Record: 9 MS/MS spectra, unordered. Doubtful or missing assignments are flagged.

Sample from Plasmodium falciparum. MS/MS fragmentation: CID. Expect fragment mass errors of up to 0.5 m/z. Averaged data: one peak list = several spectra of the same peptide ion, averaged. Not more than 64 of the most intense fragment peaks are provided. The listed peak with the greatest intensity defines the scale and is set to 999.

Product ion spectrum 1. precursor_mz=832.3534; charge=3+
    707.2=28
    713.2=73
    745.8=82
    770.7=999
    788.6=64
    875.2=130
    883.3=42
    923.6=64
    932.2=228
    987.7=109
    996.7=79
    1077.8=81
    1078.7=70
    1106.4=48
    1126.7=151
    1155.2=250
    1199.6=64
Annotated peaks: y15^2 875.2, y16^2 +N 932.2, y17^2 +E 996.7, y19^2 +PY 1126.7, y20^2 +G 1155.2, y16-H3PO4^2 883.3, y20^3 or b14-H2O^2 770.7, y18^2 or y19-H3PO4^2 1077.8
Interpretation: VSGPYENS(ph)ENSNVTSESEETKK - doubtful; or VSGPYENSENSNVTSES(ph)EETKK - doubtful; or VSGPYENSENSNVTS(ph)ESEETKK - doubtful; or VSGPYENSENS(ph)NVTSESEETKK - doubtful
The site of the modification is ambiguous.

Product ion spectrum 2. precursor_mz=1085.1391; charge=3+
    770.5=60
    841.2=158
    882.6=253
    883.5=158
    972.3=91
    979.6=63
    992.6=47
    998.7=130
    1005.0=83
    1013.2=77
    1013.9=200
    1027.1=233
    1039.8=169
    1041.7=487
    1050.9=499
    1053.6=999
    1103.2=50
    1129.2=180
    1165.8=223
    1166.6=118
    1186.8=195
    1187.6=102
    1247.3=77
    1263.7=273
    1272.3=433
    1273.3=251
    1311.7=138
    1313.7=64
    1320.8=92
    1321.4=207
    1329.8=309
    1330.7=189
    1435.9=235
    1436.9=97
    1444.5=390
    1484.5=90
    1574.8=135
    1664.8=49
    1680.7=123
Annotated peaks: y7 882.6, y19^2 1165.8, y21^2 +NV 1272.3, y22^2 +D 1329.8, y24^2 +ND 1444.5, b14 1680.7, b14^2 841.2, b19^2 1129.2, b20^2 +D 1186.8, b22^2 +LH 1311.7, y8-H2O 979.6, y22-H2O^2 1320.8, y7 iso1 883.5
Interpretation: NHDNDDNVHNNNNYPINHDDLHNNEKK - fairly confident
Modified residues: none | Molecular formula: C132H193N47O51 | Bond coverage: 8 of 26

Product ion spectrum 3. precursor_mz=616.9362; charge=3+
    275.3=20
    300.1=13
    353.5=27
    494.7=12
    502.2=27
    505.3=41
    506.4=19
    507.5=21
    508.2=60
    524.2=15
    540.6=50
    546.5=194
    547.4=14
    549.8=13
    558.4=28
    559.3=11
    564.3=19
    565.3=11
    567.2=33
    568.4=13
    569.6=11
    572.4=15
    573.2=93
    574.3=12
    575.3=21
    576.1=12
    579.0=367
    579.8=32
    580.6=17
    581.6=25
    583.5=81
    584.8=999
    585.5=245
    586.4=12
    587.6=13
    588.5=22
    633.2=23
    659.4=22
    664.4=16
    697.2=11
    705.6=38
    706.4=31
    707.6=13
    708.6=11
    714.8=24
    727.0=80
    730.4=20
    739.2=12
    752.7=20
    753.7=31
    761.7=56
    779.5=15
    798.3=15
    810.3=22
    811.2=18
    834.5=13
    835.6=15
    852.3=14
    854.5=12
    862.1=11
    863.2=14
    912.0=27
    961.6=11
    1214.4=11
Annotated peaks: y2 +KK 275.3, y4 +TE 505.3, y6 +SI 705.6, y6^2 353.5, y12^3 540.6, y13^3 +D 579.0, b7^2 508.2, b9-H3PO4^2 567.2, b8^2 or y13-NH3^3 573.2, p-H3PO4^3 584.8
Interpretation: DDS(ph)YKYYESITEKK - tentative; or DDSY(ph)KYYESITEKK - doubtful
The site of the modification is ambiguous.

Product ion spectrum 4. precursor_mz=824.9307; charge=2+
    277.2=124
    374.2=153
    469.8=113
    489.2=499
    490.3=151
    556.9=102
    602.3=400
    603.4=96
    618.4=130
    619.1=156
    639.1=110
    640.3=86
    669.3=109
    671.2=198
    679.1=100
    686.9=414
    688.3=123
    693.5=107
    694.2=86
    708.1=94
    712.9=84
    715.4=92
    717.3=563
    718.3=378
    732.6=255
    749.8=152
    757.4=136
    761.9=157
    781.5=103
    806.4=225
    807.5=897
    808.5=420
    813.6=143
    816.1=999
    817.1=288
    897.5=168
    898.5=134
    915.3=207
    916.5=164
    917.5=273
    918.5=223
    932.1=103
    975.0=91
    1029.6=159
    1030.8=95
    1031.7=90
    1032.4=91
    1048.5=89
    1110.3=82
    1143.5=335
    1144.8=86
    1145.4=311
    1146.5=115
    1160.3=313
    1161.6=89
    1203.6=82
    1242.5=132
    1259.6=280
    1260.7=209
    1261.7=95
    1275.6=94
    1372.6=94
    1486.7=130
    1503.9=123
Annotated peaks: y3 +NLK 374.2, y4 +D 489.2, y5 +I 602.3, y6 +D 717.3, y8 +SI 917.5, y10 +NN 1145.4, y11 +N 1259.6, y12^2 +I 686.9, b2 +LY 277.2, b5 +INN 618.4, b10 1160.3, b11 +D 1275.6, b6-NH3 715.4, b9-H2O 1029.6, b10-NH3 1143.5, y12 or b12-NH3 1372.6, p-H2O^2 816.1, y4 iso1 490.3, y5 iso1 603.4, y10 iso1 1146.5, y11 iso1 1260.7
Interpretation: LYINNNSIDIDNLK - confident
Modified residues: none | Molecular formula: C72H117N19O25 | Bond coverage: 9 of 13

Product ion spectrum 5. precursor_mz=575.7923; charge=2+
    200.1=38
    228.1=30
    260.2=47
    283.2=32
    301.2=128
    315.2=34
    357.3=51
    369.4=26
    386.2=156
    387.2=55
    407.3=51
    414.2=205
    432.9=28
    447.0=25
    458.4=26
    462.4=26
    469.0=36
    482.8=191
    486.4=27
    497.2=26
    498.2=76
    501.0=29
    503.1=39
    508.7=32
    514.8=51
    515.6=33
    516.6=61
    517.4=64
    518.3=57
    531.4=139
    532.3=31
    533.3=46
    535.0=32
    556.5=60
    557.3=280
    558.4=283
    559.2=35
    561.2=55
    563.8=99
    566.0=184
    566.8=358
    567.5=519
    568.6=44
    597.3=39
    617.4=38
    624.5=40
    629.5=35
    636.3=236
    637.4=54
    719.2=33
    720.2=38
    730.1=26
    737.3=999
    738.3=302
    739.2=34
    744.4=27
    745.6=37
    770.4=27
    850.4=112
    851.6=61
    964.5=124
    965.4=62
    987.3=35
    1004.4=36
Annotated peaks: y2 +IK 260.2, y3 +M(ox) 407.3, y5 +ND 636.3, y6 +T 737.3, y7 +I 850.4, y8 +N 964.5, y8^2 482.8, b3 +VSN 301.2, b4 +I 414.2, b7 +TND 744.4, b9 +M(ox)I 1004.4, b3-H2O 283.2, b5-H2O 497.2, b5-NH3 498.2, a4 386.2, p-H2O^2 566.8, y5 iso1 637.4, y6 iso1 738.3, y7 iso1 851.6, y8 iso1 965.4
Interpretation: VSNITNDM(ox)IK - confident
Modified residues: oxidation on M8 | Molecular formula: C47H83N13O18S | Bond coverage: 7 of 9

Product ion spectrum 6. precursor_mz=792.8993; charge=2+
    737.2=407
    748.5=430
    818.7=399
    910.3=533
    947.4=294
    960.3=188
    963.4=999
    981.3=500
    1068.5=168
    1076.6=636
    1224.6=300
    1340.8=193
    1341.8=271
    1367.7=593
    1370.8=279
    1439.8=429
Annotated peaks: y8 963.4, y9 +I 1076.6, y11 +FF 1370.8, b11 1367.7
Interpretation: ITFFIDRPDMMAK - fairly confident
Modified residues: none | Molecular formula: C72H113N17O19S2 | Bond coverage: 4 of 12

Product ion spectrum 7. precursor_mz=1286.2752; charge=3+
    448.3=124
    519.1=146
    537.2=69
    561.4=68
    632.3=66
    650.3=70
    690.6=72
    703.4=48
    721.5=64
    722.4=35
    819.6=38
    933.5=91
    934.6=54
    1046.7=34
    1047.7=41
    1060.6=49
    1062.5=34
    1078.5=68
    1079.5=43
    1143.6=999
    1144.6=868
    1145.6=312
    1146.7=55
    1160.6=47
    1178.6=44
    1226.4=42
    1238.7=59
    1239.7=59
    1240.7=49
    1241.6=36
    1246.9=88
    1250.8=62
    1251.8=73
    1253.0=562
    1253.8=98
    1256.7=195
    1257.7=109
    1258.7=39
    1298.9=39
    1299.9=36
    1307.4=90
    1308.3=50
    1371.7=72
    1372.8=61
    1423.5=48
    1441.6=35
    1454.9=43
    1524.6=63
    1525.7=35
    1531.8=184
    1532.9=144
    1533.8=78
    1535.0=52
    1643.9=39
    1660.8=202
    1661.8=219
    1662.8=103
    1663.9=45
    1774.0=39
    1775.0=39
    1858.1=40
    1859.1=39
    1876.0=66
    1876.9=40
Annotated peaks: y3 +SWR 448.3, y4 +L 561.4, y7 +NEE 933.5, y8 +I 1046.7, y9 +P 1143.6, y10 +I 1256.7, y11 +D 1371.7, y12 +C(cam) 1531.8, y13 +E 1660.8, b4 537.2, b5 +I 650.3, y10-H2O 1238.7, y10-NH3 1239.7, y19-H2O^2 1178.6, b4-H2O 519.1, b5-H2O 632.3, y9 iso1 1144.6, y10-NH3 iso1 1240.7, y10 iso1 1257.7, y11 iso1 1372.8, y12 iso1 1532.9, y13 iso1 1661.8
Interpretation: (ac)-SEYDIAK(ac)NDVTYTK(ac)LDTIEC(cam)DIPINEELSWR - confident
Modified residues: acetylation on the N-terminus, acetylation on K7, acetylation on K14 and carbamidomethylation on C20 | Molecular formula: C169H258N40O61S | Bond coverage: 11 of 30

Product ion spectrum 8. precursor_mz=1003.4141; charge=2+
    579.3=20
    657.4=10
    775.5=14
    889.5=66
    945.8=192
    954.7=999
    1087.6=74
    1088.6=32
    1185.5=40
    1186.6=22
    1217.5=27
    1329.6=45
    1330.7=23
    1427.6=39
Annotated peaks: y7 889.5, y9 +DT(ph) 1185.5, y11 +LE 1427.6, b5 579.3, y9-H3PO4 1087.6, y11-H3PO4 1329.6, p-H3PO4^2 954.7, y9-H3PO4 iso1 1088.6, y9 iso1 1186.6, y11-H3PO4 iso1 1330.7
Interpretation: GEMNFLEDT(ph)DDENLKR - fairly confident
Modified residues: phosphorylation on T9 | Molecular formula: C79H125N22O35PS | Bond coverage: 3 of 15

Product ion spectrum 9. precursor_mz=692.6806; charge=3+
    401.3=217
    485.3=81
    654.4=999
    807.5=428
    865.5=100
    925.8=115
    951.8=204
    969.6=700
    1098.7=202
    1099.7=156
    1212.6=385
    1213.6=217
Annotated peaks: y3 +IIR 401.3, y7 969.6, y7^2 485.3, y8 +E 1098.7, y9 +N 1212.6, b15^2 or y15-H2O^2 951.8, y8 iso1 1099.7, y9 iso1 1213.6
Interpretation: RQNS(ph)KAVNEYLYEIIR - fairly confident
Modified residues: phosphorylation on S4 | Molecular formula: C88H143N26O30P | Bond coverage: 4 of 15